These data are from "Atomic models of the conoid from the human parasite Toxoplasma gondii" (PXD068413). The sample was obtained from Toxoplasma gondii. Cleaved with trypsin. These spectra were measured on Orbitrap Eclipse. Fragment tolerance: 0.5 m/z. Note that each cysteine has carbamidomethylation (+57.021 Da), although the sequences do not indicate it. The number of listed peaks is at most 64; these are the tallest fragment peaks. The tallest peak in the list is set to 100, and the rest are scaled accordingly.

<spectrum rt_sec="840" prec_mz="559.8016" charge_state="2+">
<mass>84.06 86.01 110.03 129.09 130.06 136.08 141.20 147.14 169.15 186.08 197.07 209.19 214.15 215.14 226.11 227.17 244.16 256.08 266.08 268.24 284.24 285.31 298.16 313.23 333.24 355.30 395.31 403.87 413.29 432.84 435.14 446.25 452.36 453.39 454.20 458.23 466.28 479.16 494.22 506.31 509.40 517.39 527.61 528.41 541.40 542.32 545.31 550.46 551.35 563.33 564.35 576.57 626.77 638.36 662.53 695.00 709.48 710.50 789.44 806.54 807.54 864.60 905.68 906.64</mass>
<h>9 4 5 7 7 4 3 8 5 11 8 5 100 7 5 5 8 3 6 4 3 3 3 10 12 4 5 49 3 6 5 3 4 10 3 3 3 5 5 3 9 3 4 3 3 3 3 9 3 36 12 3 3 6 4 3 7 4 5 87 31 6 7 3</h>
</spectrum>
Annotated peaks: 147.14 y1, 244.16 y2, 509.40 y4, 638.36 y5, 709.48 y6, 806.54 y7, 403.87 y7^2+, 453.39 y8^2+, 214.15 b2, 313.23 b3, 789.44 y7-NH3, 197.07 b2-NH3, 186.08 a2, 110.03 immonium H, 710.50 y6 isotope, 807.54 y7 isotope
Suggested sequence: VNVPAEHQPK [99%]
Chemical formula: C49H79N15O15
Calculated mass: 1117.5880 Da
Precursor mass error: +0.6 ppm
Explained intensity: 59%
Bond coverage: 7 of 9
Source protein: Strictosidine synthase subfamily protein (TGME49_289580, S8F003)
Organism: Toxoplasma gondii